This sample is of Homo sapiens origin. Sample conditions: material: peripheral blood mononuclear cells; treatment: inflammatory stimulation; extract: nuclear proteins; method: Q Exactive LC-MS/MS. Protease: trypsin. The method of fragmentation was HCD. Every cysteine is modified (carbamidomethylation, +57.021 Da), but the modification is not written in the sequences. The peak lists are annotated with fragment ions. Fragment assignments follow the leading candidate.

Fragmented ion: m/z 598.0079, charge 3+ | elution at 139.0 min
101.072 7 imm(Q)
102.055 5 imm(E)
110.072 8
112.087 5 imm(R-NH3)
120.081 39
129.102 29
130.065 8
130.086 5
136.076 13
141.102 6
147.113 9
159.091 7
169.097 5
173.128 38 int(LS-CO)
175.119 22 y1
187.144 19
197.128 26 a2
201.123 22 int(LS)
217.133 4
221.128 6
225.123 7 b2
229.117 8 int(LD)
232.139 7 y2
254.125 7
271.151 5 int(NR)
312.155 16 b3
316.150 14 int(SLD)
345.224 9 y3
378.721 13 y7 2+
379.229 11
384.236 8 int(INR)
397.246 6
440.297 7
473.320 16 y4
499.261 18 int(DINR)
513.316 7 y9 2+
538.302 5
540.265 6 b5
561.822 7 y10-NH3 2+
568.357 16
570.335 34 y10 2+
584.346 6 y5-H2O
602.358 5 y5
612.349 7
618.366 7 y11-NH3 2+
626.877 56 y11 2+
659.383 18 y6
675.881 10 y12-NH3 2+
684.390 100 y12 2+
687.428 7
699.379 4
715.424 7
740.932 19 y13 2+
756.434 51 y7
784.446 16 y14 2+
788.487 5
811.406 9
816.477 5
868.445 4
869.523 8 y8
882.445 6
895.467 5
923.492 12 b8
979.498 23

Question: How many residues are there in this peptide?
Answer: 16 amino acid residues.

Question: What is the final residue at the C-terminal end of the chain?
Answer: Residue: arginine (R).

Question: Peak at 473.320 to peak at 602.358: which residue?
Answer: The distance between the peaks is 129.038, which fits the residue mass of glutamate (E), 129.043.

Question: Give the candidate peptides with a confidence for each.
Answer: (-17.03)-QLSLDINRLPGEKLGR, 99%
Probably co-isolated: RAVLQFTPASWTYVR/3 at m/z 598.99, with 440.297: b4, 568.357: b5, 715.424: b6, 811.406: y6, 882.445: y7, 979.498: y8